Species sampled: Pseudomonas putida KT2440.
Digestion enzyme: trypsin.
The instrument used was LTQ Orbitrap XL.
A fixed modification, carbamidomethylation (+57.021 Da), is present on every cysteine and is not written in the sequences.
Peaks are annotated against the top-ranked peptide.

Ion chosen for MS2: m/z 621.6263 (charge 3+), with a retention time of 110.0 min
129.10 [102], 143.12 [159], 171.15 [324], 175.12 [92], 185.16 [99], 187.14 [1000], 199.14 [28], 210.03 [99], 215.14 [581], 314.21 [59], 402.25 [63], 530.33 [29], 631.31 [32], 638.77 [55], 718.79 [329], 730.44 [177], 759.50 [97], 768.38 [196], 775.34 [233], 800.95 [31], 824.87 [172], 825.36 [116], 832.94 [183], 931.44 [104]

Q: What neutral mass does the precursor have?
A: From (m/z − 1.00728) × 3 we get 1861.857 Da.

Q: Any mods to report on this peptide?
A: None to report.

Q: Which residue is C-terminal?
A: Arginine [R].

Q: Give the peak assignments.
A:
175.12: y1
402.25: y3
631.31: y5
768.38: y6
931.44: y7
638.77: y10^2
718.79: y11^2
775.34: y12^2
824.87: y13^2
215.14: b2
314.21: b3
187.14: a2

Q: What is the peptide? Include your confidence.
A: TLVLCCNAYHNDLNR
Chance of being right: 99%